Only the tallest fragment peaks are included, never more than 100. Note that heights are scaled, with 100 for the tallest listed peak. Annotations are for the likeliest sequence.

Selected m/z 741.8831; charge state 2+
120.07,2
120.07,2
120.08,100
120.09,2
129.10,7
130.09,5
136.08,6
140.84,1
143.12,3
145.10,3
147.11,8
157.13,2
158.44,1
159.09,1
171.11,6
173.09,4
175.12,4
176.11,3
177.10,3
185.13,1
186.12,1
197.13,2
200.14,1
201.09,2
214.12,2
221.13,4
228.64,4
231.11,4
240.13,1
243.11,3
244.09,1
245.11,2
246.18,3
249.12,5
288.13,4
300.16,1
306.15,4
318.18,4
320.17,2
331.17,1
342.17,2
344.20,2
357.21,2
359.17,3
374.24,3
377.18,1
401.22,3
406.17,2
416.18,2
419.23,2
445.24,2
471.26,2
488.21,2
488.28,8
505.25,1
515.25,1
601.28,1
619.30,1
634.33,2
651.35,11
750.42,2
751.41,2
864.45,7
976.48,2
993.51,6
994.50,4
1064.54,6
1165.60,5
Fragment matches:
ion	m/z
y1 +K	147.11
y2 +V	246.18
y3 +Q	374.24
y4 +N	488.28
y5 +Y	651.35
y6 +V	750.42
y7 +N	864.45
y8 +E	993.51
y9 +A	1064.54
y10 +T	1165.60
b2 +LG	171.11
b3 +F	318.18
b4 +T	419.23
b6 +AE	619.30
y1-H2O	129.10
y1-NH3	130.09
y3-NH3	357.21
y4-NH3	471.26
y5-NH3	634.33
y8-NH3	976.48
b4-H2O	401.22
a2	143.12
internal TA-CO	145.10
internal TA	173.09
internal NV-CO	186.12
internal AE	201.09
internal NV	214.12
internal FT-CO	221.13
internal FT-H2O	231.11
internal NQ	243.11
internal EN	244.09
internal FT	249.12
internal GFT-H2O	288.13
internal GFT	306.15
internal NQV	342.17
internal NVY	377.18
internal YNQ	406.17
internal TAEN	416.18
immonium F	120.08
immonium Y	136.08
Sequence: LGFTAENVYNQVK
Confidence: very strong
Other candidates: none found
Modifications: none
Monoisotopic mass: 1481.7514 Da
Error: +0.1 ppm
Intensity explained: 82%
Bonds covered: 11 of 12
Precursor neutral mass: 1481.752 Da
Residues the ladder does not order: L1-G2

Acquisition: Protein cleavage by trypsin. Fragmentation by HCD; spectra measured on Q Exactive HF.